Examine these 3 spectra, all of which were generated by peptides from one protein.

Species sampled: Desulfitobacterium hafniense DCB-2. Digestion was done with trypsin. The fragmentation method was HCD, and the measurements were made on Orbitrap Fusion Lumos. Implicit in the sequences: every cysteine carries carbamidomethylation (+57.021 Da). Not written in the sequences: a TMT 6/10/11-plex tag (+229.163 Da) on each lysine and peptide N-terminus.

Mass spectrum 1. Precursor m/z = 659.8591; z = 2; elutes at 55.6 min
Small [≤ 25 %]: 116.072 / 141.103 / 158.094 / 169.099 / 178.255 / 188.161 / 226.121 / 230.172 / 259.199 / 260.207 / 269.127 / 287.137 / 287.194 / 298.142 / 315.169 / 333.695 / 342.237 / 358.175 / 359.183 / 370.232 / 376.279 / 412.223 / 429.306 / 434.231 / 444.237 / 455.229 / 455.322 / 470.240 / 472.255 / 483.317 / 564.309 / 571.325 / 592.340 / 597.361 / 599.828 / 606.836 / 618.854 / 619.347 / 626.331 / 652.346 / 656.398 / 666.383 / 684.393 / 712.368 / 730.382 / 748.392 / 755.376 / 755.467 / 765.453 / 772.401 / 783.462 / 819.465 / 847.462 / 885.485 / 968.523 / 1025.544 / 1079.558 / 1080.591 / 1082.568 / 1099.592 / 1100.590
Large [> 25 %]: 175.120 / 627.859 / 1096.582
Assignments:
175.120,y1 +R
472.255,y4 +PAE
571.325,y5 +V
772.401,y7 +NS
885.485,y8 +I
287.194,b1 +G
434.231,b2 +M[Oxidation]
748.392,b5 +INS
847.462,b6 +V
158.094,y1-NH3
287.137,y2-NH3
358.175,y3-NH3
455.229,y4-NH3
755.376,y7-NH3
968.523,y9-CH4SO
370.232,b2-CH4SO
483.317,b3-CH4SO
597.361,b4-CH4SO
684.393,b5-CH4SO
730.382,b5-H2O
783.462,b6-CH4SO
1080.591,b9-CH4SO
259.199,a1
819.465,a6
627.859,precursor-CH4SO(2+)
298.142,int PAE
315.169,int INS
230.172,whole tag
Candidate: GM[Oxidation]INSVPAER
Estimated confidence: confident, 99%
Other contenders: none found

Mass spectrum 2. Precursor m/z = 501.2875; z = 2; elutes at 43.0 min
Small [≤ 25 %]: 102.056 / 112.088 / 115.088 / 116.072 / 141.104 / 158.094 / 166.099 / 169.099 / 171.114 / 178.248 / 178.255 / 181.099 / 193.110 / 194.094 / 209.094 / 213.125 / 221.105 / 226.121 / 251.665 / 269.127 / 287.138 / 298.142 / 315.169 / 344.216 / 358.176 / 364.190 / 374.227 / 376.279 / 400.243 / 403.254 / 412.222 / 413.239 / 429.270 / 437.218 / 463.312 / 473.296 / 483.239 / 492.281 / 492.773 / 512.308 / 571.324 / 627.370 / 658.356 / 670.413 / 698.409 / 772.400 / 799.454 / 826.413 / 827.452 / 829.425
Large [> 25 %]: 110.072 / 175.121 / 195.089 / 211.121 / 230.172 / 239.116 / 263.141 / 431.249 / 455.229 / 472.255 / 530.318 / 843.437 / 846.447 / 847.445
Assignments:
175.121,y1 +R
472.255,y4 +PAE
571.324,y5 +V
658.356,y6 +S
344.216,b1 +N
431.249,b2 +S
530.318,b3 +V
627.370,b4 +P
698.409,b5 +A
827.452,b6 +E
158.094,y1-NH3
287.138,y2-NH3
358.176,y3-NH3
455.229,y4-NH3
413.239,b2-H2O
512.308,b3-H2O
403.254,a2
670.413,a5
799.454,a6
492.281,precursor-H2O(2+)
492.773,precursor-NH3(2+)
298.142,int PAE
102.056,imm E
112.088,imm R-NH3
230.172,whole tag
Candidate: NSVPAER
Estimated confidence: confident, 99%
Other contenders: none found

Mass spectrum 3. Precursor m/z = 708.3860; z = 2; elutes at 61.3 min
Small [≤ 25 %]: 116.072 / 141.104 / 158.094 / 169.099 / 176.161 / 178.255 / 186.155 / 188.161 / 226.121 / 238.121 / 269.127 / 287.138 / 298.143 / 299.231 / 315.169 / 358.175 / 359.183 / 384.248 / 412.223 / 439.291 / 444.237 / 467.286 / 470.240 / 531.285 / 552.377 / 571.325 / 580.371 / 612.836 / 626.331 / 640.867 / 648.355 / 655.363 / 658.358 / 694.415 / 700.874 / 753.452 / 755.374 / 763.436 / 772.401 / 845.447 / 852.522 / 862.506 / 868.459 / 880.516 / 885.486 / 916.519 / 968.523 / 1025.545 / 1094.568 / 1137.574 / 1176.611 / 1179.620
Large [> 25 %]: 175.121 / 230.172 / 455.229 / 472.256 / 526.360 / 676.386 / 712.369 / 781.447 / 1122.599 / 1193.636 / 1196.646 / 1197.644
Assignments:
175.121,y1 +R
472.256,y4 +PAE
571.325,y5 +V
658.358,y6 +S
772.401,y7 +N
885.486,y8 +I
384.248,b2 +PG
531.285,b3 +M[Oxidation]
845.447,b6 +INS
158.094,y1-NH3
287.138,y2-NH3
358.175,y3-NH3
455.229,y4-NH3
755.374,y7-NH3
868.459,y8-NH3
968.523,y9-CH4SO
1025.545,y10-CH4SO
467.286,b3-CH4SO
580.371,b4-CH4SO
694.415,b5-CH4SO
781.447,b6-CH4SO
880.516,b7-CH4SO
299.231,a1
676.386,precursor-CH4SO(2+)
298.143,int PAE
315.169,int INS
230.172,whole tag
Candidate: PGM[Oxidation]INSVPAER
Estimated confidence: probable, 90%
Other contenders: P[Oxidation]GMINSVPAER, unlikely, 5%

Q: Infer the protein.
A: Dihydropteroate synthase DHPS (Dhaf_2792, B8FX97).

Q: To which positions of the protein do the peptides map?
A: PGMINSVPAER (94-104), GMINSVPAER (95-104), NSVPAER (98-104).

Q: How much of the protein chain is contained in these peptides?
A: 11 out of 264 residues (4%).